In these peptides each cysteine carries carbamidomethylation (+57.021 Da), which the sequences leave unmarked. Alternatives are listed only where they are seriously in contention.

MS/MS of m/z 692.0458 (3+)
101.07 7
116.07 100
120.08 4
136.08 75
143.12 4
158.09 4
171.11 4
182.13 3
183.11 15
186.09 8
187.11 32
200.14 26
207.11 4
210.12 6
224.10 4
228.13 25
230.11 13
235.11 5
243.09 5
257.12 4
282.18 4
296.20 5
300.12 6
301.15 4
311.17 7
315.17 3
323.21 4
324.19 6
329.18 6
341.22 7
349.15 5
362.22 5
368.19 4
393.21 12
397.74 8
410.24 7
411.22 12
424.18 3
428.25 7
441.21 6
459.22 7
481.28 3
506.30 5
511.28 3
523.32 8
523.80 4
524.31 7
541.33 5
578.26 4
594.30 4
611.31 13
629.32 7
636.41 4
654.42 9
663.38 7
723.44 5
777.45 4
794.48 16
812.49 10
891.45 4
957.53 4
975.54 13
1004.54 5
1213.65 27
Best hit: QVISLLSAYANAVGLGTTQAP [0.99]
Modified residues: none; Theoretical neutral mass: 2073.1106 Da; Precursor mass error: +2.4 ppm; Matched intensity: 75%; Backbone bonds with an ion: 10 of 20; Protein: MICOS complex subunit MIC60 (immt, Q6PFS4); Position in protein: 737-757; Order taken from the database: Q1-V2, S7-A8, A10-T18
Assigned peaks:
mz,ion
101.07,a(1)
116.07,y(1)
136.08,imm(Y)
143.12,internal-AV-CO
158.09,internal-AN-CO
171.11,internal-AV
186.09,internal-AN
187.11,y(2)
200.14,a(2)
207.11,internal-AY-CO
210.12,b(2)-H2O
228.13,b(2)
230.11,internal-TQ
235.11,internal-AY
257.12,internal-ANA
301.15,internal-TQA
315.17,y(3)
323.21,b(3)-H2O
324.19,b(3)-NH3
329.18,internal-GLGT
341.22,b(3)
349.15,internal-YAN
410.24,b(4)-H2O
411.22,b(4)-NH3
428.25,b(4)
523.32,b(5)-H2O
524.31,b(5)-NH3
541.33,b(5)
636.41,b(6)-H2O
654.42,b(6)
723.44,b(7)-H2O
794.48,b(8)-H2O
812.49,b(8)
957.53,b(9)-H2O
975.54,b(9)
1213.65,b(12)-H2O

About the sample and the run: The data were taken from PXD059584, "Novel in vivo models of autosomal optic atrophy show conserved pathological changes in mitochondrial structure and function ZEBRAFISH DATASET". The specimen is from Danio rerio. Sample conditions: material: larval heads. Digested with trypsin. Recorded on Q Exactive. Fragments with a clear isotope pattern were recalculated as singly charged ions.